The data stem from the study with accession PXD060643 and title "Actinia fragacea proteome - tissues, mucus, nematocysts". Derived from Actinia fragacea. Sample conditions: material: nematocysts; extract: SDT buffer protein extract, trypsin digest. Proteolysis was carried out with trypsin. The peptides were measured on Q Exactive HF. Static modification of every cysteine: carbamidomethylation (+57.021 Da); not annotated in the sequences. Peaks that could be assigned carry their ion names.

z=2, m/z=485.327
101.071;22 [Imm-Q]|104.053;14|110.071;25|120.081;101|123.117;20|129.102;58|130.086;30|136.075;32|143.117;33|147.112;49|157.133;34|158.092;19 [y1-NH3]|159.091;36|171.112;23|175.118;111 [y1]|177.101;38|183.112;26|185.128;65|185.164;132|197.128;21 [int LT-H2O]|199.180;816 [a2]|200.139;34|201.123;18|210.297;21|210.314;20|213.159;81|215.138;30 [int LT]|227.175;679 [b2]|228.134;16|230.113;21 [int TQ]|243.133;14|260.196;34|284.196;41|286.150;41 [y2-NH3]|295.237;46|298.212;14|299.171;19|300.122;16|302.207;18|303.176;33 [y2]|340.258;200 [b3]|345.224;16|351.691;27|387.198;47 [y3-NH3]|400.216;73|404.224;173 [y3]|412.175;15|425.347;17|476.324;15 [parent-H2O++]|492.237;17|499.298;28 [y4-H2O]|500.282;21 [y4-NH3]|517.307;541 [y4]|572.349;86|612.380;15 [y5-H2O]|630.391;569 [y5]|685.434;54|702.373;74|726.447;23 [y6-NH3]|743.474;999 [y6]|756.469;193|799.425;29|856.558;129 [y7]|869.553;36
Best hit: LLLLLTQR - near certain, 99%
Modifications: none; Calculated mass: 968.6383 Da; Intensity explained: 72%; Cleavages seen: 7 of 7; Source protein: Nesprin-1-like (LOC116308019, A0A6P8J3K3); Protein positions: 1667-1674; Residues the ladder does not order: none